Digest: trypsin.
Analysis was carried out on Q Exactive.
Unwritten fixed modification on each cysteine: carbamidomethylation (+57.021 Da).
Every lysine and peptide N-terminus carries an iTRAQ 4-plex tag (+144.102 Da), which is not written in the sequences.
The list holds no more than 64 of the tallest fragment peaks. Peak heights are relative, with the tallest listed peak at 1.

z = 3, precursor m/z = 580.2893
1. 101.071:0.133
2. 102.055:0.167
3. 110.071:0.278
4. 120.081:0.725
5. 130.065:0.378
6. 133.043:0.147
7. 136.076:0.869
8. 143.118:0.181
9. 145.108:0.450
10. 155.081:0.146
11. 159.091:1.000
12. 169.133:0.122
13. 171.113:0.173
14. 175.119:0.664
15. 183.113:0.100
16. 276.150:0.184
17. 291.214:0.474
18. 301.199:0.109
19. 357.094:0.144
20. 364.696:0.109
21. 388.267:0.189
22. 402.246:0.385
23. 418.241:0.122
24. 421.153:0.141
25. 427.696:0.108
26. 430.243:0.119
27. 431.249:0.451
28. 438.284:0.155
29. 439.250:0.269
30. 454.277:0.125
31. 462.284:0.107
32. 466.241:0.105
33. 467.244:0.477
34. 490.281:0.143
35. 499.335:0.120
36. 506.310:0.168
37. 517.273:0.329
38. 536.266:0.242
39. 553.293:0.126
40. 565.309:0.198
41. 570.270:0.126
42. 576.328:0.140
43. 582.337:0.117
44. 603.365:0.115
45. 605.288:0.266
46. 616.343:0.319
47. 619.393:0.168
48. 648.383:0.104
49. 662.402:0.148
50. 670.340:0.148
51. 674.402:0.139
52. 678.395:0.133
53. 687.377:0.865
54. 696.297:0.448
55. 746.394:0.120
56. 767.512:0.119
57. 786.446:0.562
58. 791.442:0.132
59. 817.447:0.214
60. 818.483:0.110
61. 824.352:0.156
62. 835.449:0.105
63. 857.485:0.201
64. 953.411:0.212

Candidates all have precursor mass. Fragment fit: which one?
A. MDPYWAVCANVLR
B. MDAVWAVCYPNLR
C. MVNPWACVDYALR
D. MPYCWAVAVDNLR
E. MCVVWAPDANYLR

The answer is MPYCWAVAVDNLR, option D. Matched b and y ion counts: 2 for A, 3 for B, 2 for C, 11 for D and 3 for E.

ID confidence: confident
Assigned peaks: {"133.043": "immonium C(cam)", "136.076": "immonium Y", "143.118": "int(AV-CO)", "145.108": "intact tag", "159.091": "immonium W", "171.113": "int(AV)", "175.119": "y1", "276.150": "b1", "402.246": "y3", "421.153": "int(PYC)", "517.273": "y4", "536.266": "b3", "616.343": "y5", "687.377": "y6", "696.297": "b4", "786.446": "y7", "857.485": "y8", "953.411": "b6"}